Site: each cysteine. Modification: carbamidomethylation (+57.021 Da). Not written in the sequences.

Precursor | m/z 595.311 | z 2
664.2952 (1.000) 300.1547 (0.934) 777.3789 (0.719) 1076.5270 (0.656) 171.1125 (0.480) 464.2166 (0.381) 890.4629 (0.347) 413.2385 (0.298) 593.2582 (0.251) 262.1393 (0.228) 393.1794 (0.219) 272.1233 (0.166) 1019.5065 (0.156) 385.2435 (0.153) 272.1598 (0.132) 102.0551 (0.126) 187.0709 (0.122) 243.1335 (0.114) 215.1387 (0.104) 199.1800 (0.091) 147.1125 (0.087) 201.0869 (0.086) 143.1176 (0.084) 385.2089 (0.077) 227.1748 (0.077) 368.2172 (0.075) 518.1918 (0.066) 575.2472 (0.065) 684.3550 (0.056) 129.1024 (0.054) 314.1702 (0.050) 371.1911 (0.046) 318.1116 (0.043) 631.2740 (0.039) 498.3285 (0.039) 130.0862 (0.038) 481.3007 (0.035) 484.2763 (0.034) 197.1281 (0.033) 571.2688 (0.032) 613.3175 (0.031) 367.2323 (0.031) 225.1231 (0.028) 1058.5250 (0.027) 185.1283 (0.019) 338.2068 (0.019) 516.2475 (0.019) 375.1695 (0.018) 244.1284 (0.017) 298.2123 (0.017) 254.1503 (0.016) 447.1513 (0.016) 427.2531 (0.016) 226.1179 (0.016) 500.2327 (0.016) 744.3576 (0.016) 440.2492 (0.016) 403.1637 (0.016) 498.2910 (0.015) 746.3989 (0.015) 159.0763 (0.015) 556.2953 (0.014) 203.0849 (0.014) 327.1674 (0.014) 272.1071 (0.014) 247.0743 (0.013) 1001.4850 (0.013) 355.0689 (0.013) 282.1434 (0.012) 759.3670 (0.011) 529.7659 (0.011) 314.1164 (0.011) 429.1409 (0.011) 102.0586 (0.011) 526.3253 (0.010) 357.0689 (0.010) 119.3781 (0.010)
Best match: IGELIAEAMDK
Chance of being right: 0.99
Mods: none
Elemental formula: C51H88N12O18S
Share of listed intensity explained: 91%
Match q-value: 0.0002
From protein: Chaperonin GroEL (groEL, B9L698)
Protein positions: 158-168
Observed mass: 1188.607 Da
Order not shown by the fragments: none
Ions assigned: 102.0551 -> immonium E; 129.1024 -> y1-H2O; 130.0862 -> y1-NH3; 143.1176 -> a2; 147.1125 -> y1; 159.0763 -> internal-GE-CO; 171.1125 -> b2; 185.1283 -> internal-IA; 187.0709 -> internal-GE; 199.1800 -> internal-LI-CO; 201.0869 -> internal-AE; 203.0849 -> internal-AM; 215.1387 -> internal-EL-CO; 225.1231 -> internal-EL-H2O; 227.1748 -> internal-LI; 243.1335 -> internal-EL; 244.1284 -> y2-H2O; 247.0743 -> internal-MD; 262.1393 -> y2; 272.1233 -> internal-AEA; 272.1598 -> a3; 282.1434 -> b3-H2O; 298.2123 -> internal-LIA; 300.1547 -> b3; 314.1702 -> internal-IAE; 318.1116 -> internal-AMD; 375.1695 -> y3-H2O; 385.2089 -> internal-IAEA; 385.2435 -> a4; 393.1794 -> y3; 403.1637 -> internal-AEAM; 413.2385 -> b4; 427.2531 -> internal-ELIA; 447.1513 -> internal-EAMD; 464.2166 -> y4; 498.3285 -> a5; 526.3253 -> b5; 529.7659 -> y10-H2O++; 575.2472 -> y5-H2O; 593.2582 -> y5; 664.2952 -> y6; 759.3670 -> y7-H2O; 777.3789 -> y7; 890.4629 -> y8; 1019.5065 -> y9; 1058.5250 -> y10-H2O; 1076.5270 -> y10

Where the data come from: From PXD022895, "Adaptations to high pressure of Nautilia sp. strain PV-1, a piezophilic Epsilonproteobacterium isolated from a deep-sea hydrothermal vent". The sample comes from Nautilia sp. PV-1. Conditions of this sample: strain: PV-1; material: cells; genome: NZ_CP026530. The digestion used trypsin. MS/MS acquired on Q Exactive HF.